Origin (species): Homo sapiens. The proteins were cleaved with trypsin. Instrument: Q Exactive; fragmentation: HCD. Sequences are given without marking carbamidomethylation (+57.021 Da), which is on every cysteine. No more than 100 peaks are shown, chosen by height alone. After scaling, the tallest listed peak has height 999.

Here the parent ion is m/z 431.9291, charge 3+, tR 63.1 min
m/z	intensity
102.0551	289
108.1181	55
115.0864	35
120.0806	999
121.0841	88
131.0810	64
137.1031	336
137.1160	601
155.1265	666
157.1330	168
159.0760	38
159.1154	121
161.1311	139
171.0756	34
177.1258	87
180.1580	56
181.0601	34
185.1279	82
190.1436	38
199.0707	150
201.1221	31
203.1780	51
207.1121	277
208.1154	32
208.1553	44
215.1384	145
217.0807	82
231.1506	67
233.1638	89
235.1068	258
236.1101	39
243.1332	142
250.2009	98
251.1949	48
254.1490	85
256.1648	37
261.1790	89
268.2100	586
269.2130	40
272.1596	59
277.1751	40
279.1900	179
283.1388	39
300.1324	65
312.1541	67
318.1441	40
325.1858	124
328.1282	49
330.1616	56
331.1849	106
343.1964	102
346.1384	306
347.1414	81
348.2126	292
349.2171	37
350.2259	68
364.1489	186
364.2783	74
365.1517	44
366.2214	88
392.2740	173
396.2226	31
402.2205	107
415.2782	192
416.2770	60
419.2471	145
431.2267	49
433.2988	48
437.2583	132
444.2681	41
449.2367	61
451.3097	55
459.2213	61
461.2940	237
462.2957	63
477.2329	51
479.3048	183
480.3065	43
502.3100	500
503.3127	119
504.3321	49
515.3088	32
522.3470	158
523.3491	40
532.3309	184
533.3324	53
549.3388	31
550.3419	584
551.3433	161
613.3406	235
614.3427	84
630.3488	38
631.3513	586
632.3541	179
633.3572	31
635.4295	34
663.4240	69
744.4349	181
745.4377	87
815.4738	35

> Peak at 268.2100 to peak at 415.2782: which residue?
A gap of 147.0682 fits phenylalanine (F), residue mass 147.0684.

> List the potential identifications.
K(+8.01)AALSALESFLK(+8.01)
Confidence: 99%
Could also be: none

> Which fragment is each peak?
102.06 = imm(E), 120.08 = imm(F), 121.08 = imm(F) M+1, 131.08 = internal SA-CO, 137.12 = y1-H2O, 155.13 = y1, 157.13 = internal AL-CO, 159.08 = internal SA, 180.16 = a2, 185.13 = internal AL, 190.14 = b2-H2O, 199.07 = internal ES-H2O, 201.12 = internal LS, 207.11 = internal SF-CO, 208.12 = internal SF-CO M+1, 208.16 = b2, 215.14 = internal LE-CO, 217.08 = internal ES, 231.15 = b5-H2O²⁺, 235.11 = internal SF, 236.11 = internal SF M+1, 243.13 = internal LE, 250.20 = y2-H2O, 251.19 = a3, 254.15 = internal ALS-H2O, 256.16 = internal AAL, 261.18 = b3-H2O, 268.21 = y2, 269.21 = y2 M+1, 272.16 = internal ALS, 279.19 = b3, 343.20 = internal AALS, 346.14 = internal ESF-H2O, 347.14 = internal ESF-H2O M+1, 364.15 = internal ESF, 364.28 = a4, 365.15 = internal ESF M+1, 392.27 = b4, 415.28 = y3, 451.31 = a5, 461.29 = b5-H2O, 462.30 = b5-H2O M+1, 477.23 = internal LESF, 479.30 = b5, 480.31 = b5 M+1, 502.31 = y4, 503.31 = y4 M+1, 522.35 = a6, 523.35 = a6 M+1, 532.33 = b6-H2O, 533.33 = b6-H2O M+1, 550.34 = b6, 551.34 = b6 M+1, 613.34 = y5-H2O, 614.34 = y5-H2O M+1, 631.35 = y5, 632.35 = y5 M+1, 633.36 = y5 M+2, 635.43 = a7, 663.42 = b7, 744.43 = y6, 745.44 = y6 M+1, 815.47 = y7

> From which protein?
DNA-dependent protein kinase catalytic subunit (PRKDC, P78527), residues 310 to 321.

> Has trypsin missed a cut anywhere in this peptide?
No.

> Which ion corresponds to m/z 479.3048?
You are looking at b5 at m/z 479.3048, which corresponds to the first 5 residues (KAALS), charge 1+.